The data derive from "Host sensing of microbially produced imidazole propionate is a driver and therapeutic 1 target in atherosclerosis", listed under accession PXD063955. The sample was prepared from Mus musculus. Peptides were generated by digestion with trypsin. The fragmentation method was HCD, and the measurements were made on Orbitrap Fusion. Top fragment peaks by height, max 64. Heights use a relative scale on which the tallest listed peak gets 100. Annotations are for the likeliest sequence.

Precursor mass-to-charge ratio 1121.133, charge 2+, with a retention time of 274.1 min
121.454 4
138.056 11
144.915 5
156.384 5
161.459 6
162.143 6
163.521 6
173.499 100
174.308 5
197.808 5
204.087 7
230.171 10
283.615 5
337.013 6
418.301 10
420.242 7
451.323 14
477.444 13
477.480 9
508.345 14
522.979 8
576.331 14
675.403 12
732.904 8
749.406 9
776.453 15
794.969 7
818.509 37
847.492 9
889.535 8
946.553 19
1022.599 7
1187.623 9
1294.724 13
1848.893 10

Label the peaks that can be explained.
451.32 -> y1 | 508.35 -> y2 | 818.51 -> y5 | 1022.60 -> y7 | 420.24 -> b1 | 576.33 -> b3 | 675.40 -> b4 | 776.45 -> b5 | 889.54 -> b6 | 946.55 -> b7

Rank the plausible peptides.
[TMTpro]-DGVVTIGC[Carbamidomethyl]IGFPNVGK[TMTpro]
Estimated confidence: confident, 99%